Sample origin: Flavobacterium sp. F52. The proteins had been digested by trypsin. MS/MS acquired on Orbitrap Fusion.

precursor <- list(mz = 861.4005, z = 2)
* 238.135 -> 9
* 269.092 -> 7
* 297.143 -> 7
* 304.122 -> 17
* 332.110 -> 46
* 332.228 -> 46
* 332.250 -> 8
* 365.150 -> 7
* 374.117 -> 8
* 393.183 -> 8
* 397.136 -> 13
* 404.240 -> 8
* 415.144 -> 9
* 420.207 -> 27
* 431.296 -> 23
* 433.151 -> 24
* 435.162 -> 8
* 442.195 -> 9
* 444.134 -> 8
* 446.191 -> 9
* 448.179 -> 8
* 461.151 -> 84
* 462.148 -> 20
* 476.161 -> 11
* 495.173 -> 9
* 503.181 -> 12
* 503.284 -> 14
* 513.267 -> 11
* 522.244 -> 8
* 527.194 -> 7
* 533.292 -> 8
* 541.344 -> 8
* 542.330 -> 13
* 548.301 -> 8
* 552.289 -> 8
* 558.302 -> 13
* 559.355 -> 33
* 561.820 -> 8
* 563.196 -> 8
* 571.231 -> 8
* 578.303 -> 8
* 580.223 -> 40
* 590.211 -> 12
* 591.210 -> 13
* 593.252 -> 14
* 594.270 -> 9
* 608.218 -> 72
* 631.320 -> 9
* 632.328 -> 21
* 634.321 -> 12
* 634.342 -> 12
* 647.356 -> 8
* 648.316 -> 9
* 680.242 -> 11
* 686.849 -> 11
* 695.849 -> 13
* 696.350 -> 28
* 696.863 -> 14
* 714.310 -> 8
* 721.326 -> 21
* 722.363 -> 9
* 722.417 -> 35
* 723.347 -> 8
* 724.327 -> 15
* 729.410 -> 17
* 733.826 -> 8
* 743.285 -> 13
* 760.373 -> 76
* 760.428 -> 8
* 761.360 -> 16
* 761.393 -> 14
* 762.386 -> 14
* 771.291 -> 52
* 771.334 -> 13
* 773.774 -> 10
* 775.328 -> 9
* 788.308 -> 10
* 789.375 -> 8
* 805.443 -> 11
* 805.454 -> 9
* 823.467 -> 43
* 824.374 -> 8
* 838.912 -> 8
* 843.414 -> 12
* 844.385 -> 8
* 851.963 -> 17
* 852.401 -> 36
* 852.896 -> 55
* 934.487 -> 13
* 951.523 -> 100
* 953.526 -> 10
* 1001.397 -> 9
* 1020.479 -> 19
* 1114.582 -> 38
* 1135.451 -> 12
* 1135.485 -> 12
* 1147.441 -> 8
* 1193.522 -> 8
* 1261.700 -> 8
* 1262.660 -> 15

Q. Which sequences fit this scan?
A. SDEEFYQTYQVGKK
Match probability: 0.99

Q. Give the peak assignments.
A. 332.110: b3, 332.228: y3, 374.117: internal-DEE, 431.296: y4, 461.151: b4, 542.330: y5-NH3, 559.355: y5, 580.223: a5, 590.211: b5-H2O, 608.218: b5, 686.849: y11-H2O^2+, 695.849: y11^2+, 722.417: y6, 760.373: y12^2+, 805.454: y7-H2O, 823.467: y7, 852.401: p-H2O^2+, 852.896: p-NH3^2+, 934.487: y8-NH3, 951.523: y8, 1114.582: y9

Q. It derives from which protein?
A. TM2 domain-containing membrane protein YozV (SAMN02927916_1048, A0ABY0LCJ1, Flavobacterium anhuiense), residues 76 to 89.